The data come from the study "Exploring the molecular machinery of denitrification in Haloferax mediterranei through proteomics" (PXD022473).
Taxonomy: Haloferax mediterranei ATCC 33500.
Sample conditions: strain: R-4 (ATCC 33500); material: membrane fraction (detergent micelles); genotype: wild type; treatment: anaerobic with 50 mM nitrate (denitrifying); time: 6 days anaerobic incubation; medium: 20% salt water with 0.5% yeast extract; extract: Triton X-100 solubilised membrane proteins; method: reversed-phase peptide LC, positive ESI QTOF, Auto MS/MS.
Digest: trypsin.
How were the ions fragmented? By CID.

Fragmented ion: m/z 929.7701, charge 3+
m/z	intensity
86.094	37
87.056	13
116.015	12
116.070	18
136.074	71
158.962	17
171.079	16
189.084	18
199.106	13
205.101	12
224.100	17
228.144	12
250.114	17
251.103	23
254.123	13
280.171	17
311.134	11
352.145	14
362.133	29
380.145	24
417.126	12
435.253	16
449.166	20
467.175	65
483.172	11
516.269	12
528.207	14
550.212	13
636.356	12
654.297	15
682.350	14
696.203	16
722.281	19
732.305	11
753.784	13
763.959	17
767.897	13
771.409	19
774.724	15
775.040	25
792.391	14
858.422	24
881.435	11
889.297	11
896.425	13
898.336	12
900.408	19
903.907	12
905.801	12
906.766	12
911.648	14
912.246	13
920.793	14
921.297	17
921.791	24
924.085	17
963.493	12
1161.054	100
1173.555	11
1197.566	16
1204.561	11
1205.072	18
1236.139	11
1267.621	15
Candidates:
1. DTYSPESVLFHAGSGNYGINSTVESR (confidence 0.60)
2. another sequence or form (confidence 0.40)
Interpreted peaks:
m/z 86.09: L/I immonium
m/z 87.06: N immonium
m/z 136.07: Y immonium
m/z 189.08: a2
m/z 352.15: a3
m/z 362.13: b3-18
m/z 380.15: b3
m/z 449.17: b4-18
m/z 467.18: b4
m/z 792.39: y7
m/z 924.09: prec-17^3
m/z 1161.05: y22^2
m/z 1204.56: y23^2
m/z 1205.07: y23^2 M+1